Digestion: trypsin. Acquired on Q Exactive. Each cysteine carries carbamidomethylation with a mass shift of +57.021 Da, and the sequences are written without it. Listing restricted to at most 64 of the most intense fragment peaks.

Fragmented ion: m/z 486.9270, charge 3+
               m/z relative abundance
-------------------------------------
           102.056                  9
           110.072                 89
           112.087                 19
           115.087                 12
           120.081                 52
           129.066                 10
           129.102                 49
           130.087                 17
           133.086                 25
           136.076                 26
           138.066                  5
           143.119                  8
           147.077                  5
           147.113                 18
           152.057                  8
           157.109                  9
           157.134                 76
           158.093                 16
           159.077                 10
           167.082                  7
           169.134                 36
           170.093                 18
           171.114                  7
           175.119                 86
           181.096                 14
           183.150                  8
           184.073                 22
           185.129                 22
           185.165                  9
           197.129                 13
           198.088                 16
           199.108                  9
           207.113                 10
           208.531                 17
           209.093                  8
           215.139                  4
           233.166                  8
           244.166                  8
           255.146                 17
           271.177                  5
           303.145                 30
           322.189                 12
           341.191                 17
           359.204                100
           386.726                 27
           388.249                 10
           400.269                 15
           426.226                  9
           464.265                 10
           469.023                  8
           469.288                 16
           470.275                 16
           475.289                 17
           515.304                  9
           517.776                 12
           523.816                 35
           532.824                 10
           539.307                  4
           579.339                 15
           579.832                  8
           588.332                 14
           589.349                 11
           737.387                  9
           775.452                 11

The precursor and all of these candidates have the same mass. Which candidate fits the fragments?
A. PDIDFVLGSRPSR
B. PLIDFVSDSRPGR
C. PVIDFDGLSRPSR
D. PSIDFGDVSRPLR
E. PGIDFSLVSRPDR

C
For the b and y ions, the match counts are 4 for A, 1 for B, 6 for C, 2 for D and 1 for E.

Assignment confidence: 0.99
Interpreted peaks:
m/z 175.119: y1 +R
m/z 359.204: y3 +PS
m/z 515.304: y4 +R
m/z 386.726: y7(2+) +GLS
m/z 517.776: y9(2+) +FD
m/z 197.129: b2 +PV
m/z 157.109: y1-18
m/z 158.093: y1-17
m/z 341.191: y3-18
m/z 169.134: a2
m/z 112.087: imm. R-17
m/z 120.081: imm. F